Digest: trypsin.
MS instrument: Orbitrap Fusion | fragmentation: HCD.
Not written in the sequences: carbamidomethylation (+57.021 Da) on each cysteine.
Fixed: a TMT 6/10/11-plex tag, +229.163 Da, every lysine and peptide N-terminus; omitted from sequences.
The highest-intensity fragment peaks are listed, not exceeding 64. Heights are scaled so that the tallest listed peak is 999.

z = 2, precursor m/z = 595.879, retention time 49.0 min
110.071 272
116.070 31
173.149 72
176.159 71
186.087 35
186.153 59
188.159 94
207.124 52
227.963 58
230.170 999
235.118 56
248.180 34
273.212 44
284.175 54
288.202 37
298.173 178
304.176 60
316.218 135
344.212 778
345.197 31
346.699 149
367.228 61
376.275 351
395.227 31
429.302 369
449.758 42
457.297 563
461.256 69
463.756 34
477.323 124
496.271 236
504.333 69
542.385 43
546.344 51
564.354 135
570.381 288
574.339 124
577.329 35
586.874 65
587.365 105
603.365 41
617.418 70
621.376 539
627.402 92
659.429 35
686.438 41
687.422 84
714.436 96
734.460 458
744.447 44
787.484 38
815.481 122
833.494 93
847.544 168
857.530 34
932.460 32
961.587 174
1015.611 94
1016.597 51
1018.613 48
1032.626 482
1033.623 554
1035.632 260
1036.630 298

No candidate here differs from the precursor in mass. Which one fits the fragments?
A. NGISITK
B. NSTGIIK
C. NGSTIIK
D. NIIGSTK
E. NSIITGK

NIIGSTK (D).

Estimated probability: 0.99
Ions assigned:
| m/z | ion |
|---|---|
| 376.275 | y1 |
| 477.323 | y2 |
| 564.354 | y3 |
| 621.376 | y4 |
| 734.460 | y5 |
| 847.544 | y6 |
| 344.212 | b1 |
| 457.297 | b2 |
| 570.381 | b3 |
| 627.402 | b4 |
| 714.436 | b5 |
| 815.481 | b6 |
| 546.344 | y3-H2O |
| 603.365 | y4-H2O |
| 316.218 | a1 |
| 429.302 | a2 |
| 542.385 | a3 |
| 686.438 | a5 |
| 787.484 | a6 |
| 586.874 | precursor-H2O++ |
| 587.365 | precursor-NH3++ |
| 230.170 | cleaved tag |